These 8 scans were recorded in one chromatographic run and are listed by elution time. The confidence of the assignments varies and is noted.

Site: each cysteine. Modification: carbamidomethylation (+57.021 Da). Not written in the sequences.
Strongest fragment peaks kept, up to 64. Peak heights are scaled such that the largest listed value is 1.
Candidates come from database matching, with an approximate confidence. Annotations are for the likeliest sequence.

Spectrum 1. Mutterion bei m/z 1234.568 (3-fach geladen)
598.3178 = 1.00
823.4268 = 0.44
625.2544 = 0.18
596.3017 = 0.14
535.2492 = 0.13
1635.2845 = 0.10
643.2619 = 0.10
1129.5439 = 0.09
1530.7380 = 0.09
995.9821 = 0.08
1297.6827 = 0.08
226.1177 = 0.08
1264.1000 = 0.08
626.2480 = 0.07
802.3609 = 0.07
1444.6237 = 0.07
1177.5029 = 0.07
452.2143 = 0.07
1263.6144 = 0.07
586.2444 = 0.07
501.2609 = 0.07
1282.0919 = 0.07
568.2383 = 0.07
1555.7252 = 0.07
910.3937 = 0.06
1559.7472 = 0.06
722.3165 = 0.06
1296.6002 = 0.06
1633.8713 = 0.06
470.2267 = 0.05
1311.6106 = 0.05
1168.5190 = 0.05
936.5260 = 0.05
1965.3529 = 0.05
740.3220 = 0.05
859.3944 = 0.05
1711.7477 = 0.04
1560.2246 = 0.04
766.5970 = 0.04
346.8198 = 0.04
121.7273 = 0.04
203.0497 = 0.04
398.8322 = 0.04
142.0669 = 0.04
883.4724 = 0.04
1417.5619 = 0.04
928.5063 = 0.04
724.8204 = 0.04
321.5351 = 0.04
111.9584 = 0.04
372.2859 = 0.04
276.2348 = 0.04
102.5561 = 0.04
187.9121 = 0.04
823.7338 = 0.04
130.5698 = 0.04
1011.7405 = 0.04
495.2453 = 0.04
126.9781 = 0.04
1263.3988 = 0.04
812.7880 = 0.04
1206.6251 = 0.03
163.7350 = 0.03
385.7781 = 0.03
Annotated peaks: y4 501.2609, y5 598.3178, y7 823.4268, y8 936.5260, y18^2 995.9821, y21^2 1129.5439, b7 586.2444, b8 643.2619, b9 740.3220, b11 910.3937, b14 1177.5029, b17 1444.6237, b20 1711.7477, b7-H2O 568.2383, b8-H2O 625.2544, b9-H2O 722.3165, internal PQ 226.1177, internal PPQE 452.2143, internal PP[Oxidation]GPP[Oxidation]G 535.2492
Plausible peptides: {"TGDSGPAGPP[Oxidation]GPP[Oxidation]GP[Oxidation]PGP[Oxidation]PGPPSGGYDFSFLPQPPQEK": "very low, 10%", "TGDSGPAGPP[Oxidation]GP[Oxidation]PGPP[Oxidation]GP[Oxidation]PGPPSGGYDFSFLPQPPQEK": "very low, 10%", "TGDSGPAGPP[Oxidation]GP[Oxidation]PGP[Oxidation]PGPP[Oxidation]GPPSGGYDFSFLPQPPQEK": "very low, 10%"}

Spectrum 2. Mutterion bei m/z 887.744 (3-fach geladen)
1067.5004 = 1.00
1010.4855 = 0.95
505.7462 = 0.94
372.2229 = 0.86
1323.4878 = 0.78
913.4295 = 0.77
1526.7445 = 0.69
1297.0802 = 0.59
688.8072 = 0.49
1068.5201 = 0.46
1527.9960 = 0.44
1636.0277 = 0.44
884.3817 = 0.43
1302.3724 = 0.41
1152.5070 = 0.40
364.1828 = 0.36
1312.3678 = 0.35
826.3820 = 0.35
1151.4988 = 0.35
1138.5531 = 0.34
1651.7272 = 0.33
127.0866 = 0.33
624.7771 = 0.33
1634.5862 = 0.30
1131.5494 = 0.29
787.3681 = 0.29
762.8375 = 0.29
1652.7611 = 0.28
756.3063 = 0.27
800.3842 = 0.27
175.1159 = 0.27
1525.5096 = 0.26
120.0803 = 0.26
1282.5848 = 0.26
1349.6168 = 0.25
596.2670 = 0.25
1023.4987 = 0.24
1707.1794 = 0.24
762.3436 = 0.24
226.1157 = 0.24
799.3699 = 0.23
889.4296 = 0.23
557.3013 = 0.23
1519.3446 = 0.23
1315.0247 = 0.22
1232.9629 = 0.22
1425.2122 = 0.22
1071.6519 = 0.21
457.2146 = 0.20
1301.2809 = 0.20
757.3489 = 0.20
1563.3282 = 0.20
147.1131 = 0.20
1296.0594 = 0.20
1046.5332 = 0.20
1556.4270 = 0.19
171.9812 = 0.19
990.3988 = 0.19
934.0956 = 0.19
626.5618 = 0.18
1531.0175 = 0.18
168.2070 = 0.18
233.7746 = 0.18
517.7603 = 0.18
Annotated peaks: y1 147.1131, y4 372.2229, y6 557.3013, y9 800.3842, y10 913.4295, y10^2 457.2146, y11 1010.4855, y11^2 505.7462, y12 1067.5004, y13 1138.5531, y20^2 889.4296, b10 884.3817, b13 1151.4988, b14^2 624.7771, b16^2 688.8072, b17^2 762.3436, b19 1651.7272, b19^2 826.3820, internal QP 226.1157, Imm-F 120.0803, b13+i 1152.5070
Plausible peptides: {"GAP[Oxidation]GDRGEAGPP[Oxidation]GPAGFAGPP[Oxidation]GADGQPGAK": "very low, 35%"}

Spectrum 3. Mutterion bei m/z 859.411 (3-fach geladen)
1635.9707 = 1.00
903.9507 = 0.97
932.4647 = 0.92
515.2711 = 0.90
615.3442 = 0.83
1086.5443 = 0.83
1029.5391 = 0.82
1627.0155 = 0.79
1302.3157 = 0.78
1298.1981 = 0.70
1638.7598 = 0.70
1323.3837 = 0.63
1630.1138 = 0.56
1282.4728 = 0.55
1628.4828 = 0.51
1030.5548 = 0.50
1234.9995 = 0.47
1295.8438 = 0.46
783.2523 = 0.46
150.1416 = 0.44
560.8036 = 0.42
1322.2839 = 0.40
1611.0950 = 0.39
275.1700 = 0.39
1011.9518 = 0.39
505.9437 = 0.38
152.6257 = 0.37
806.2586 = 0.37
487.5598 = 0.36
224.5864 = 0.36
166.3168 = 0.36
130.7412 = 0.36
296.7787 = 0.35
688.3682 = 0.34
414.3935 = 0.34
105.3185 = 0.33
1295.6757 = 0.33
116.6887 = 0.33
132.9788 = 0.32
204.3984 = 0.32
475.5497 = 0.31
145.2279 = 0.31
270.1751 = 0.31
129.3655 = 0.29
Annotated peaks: y3 275.1700, y7 615.3442, y11 1029.5391, y11^2 515.2711, y12 1086.5443, y20^2 903.9507, y21^2 932.4647
Plausible peptides: {"GNDGAVGAAGPP[Oxidation]GPTGPTGPP[Oxidation]GFP[Oxidation]GAVGAK": "very low, 25%", "GNDGAVGAAGPP[Oxidation]GPTGPTGP[Oxidation]PGFP[Oxidation]GAVGAK": "very low, 5%"}

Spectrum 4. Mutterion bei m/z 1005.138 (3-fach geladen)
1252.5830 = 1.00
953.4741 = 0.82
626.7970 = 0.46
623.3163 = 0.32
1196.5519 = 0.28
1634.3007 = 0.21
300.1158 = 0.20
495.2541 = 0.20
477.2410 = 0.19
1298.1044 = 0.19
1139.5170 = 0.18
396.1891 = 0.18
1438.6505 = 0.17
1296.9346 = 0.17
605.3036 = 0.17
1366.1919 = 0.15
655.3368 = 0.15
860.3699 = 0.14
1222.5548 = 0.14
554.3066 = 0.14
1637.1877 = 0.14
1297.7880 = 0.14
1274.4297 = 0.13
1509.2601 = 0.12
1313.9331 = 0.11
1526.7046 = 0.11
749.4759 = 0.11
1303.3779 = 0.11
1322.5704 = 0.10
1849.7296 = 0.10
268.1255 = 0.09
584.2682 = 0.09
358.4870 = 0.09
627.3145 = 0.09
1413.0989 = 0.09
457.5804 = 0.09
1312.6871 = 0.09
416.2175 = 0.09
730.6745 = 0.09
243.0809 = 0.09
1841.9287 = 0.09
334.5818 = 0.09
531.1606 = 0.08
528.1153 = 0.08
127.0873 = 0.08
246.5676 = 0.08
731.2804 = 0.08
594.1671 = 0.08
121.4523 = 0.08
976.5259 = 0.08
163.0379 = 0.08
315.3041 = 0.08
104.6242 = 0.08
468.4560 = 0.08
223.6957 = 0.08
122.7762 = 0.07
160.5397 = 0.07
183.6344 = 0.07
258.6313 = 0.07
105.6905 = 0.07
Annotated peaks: y6 554.3066, y10 953.4741, y10^2 477.2410, y13 1252.5830, y13^2 626.7970, y15 1438.6505, y24^2 1139.5170, b3 268.1255, b5 396.1891, b6 495.2541, b8 623.3163, y26-H2O^2 1222.5548, b8-H2O 605.3036, a2 127.0873, internal GEP[Oxidation] 300.1158
Plausible peptides: {"GPP[Oxidation]GAVGAP[Oxidation]GPQGFQGPAGEP[Oxidation]GEP[Oxidation]GQTGPAGPR": "very low, 35%"}

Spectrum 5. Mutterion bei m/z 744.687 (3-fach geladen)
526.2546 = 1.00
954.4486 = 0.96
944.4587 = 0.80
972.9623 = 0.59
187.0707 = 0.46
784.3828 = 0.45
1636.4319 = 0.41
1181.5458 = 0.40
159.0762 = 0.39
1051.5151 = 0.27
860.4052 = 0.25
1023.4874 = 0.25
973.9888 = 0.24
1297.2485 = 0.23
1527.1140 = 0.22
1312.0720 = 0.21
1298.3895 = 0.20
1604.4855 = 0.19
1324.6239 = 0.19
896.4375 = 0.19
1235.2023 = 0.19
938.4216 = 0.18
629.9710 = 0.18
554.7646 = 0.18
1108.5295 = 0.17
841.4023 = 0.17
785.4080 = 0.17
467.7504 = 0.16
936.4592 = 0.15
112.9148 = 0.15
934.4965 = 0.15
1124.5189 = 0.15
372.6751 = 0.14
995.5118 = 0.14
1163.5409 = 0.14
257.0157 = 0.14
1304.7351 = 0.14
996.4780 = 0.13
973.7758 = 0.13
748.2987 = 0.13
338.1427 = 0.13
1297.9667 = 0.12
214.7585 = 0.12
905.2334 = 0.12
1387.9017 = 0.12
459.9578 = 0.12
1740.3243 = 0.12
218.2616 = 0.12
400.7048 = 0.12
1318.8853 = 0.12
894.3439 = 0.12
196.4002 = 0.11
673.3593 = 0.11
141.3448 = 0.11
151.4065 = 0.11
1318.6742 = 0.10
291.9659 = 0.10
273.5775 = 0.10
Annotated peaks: y8 784.3828, y9 841.4023, y10 954.4486, y11 1051.5151, y11^2 526.2546, y12 1108.5295, y12^2 554.7646, y18^2 860.4052, y20^2 944.4587, y21^2 972.9623, y22^2 1023.4874, b2 187.0707, b10 896.4375, b12 1124.5189, b13 1181.5458, b13-H2O 1163.5409, a2 159.0762
Plausible peptides: {"GETGPAGRP[Oxidation]GEVGPP[Oxidation]GP[Oxidation]P[Oxidation]GPAGEK": "very low, 15%", "GETGPAGRP[Oxidation]GEVGPP[Oxidation]GPP[Oxidation]GP[Oxidation]AGEK": "very low, 15%"}

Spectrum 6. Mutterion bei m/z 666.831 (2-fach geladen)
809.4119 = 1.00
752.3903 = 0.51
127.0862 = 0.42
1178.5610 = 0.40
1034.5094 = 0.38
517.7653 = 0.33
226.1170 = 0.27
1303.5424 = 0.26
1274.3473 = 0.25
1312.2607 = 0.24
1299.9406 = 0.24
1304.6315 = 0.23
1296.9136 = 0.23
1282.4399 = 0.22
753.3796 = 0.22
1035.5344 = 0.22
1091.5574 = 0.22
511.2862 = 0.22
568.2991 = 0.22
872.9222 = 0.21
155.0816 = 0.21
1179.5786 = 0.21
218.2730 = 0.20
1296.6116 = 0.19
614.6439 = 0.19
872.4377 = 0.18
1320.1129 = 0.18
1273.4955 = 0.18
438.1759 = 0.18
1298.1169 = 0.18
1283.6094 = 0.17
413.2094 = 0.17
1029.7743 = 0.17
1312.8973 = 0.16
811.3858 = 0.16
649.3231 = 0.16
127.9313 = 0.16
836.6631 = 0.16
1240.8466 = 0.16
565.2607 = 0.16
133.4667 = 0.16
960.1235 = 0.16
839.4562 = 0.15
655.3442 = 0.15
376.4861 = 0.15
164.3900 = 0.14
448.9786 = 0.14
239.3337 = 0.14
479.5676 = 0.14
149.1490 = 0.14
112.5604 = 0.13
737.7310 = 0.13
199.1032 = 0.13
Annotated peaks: y5 511.2862, y6 568.2991, y7 655.3442, y8 752.3903, y9 809.4119, y11 1034.5094, y11^2 517.7653, y12 1091.5574, y13 1178.5610, b2 155.0816, a2 127.0862
Plausible peptides: {"GPSGPQGPSGPP[Oxidation]GPK": "medium, 65%"}

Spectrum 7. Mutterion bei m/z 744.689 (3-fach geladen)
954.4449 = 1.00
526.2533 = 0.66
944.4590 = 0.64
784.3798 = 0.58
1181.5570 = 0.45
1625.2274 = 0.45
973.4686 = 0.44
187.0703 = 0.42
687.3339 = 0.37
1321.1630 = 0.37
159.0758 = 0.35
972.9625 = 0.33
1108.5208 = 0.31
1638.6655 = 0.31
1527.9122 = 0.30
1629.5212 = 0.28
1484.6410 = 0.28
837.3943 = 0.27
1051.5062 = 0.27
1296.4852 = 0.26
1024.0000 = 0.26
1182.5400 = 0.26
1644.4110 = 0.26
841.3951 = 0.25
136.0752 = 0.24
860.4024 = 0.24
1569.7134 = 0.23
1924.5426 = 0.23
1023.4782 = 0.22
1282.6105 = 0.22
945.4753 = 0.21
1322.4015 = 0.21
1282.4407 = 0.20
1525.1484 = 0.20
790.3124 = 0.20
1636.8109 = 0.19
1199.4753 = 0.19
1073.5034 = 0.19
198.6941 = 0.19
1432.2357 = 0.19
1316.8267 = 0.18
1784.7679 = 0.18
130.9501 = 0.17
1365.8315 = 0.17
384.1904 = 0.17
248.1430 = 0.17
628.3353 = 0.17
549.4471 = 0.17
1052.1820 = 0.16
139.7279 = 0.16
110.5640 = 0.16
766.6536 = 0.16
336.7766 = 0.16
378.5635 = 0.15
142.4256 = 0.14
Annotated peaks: y7 687.3339, y8 784.3798, y9 841.3951, y10 954.4449, y11 1051.5062, y11^2 526.2533, y12 1108.5208, y18^2 860.4024, y20^2 944.4590, y21^2 972.9625, y22^2 1023.4782, b2 187.0703, b13 1181.5570, a2 159.0758, y21^2+i 973.4686
Plausible peptides: {"GETGPAGRP[Oxidation]GEVGPP[Oxidation]GPP[Oxidation]GP[Oxidation]AGEK": "very low, 35%"}

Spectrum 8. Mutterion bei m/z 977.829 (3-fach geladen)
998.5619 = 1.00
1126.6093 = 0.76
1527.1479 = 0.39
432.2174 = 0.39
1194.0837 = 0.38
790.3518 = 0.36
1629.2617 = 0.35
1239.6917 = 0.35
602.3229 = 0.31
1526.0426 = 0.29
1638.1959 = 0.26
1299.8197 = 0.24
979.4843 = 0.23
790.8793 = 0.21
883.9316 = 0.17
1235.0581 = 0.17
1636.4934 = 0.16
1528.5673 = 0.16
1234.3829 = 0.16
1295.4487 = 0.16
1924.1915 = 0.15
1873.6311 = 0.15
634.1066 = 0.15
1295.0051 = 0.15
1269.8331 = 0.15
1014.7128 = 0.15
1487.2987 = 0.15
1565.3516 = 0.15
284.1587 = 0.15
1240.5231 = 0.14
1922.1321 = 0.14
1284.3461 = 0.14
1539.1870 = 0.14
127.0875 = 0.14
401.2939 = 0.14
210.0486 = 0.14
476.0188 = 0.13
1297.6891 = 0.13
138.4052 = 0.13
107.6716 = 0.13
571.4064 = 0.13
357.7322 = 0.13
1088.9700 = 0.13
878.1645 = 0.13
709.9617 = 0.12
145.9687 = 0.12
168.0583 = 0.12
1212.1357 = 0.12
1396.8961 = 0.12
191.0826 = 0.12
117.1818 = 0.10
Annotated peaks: y4 432.2174, y6 602.3229, y10 998.5619, y12 1126.6093, y13 1239.6917, b15 1240.5231, a2 127.0875, internal P[Oxidation]GI 284.1587
Plausible peptides: {"GPSGEP[Oxidation]GTAGAP[Oxidation]GTAGPQGLLGAP[Oxidation]GILGLP[Oxidation]GSR": "very low, 30%"}

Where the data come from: Digestion of the proteins employed trypsin. Spectra were acquired on LTQ Orbitrap Velos.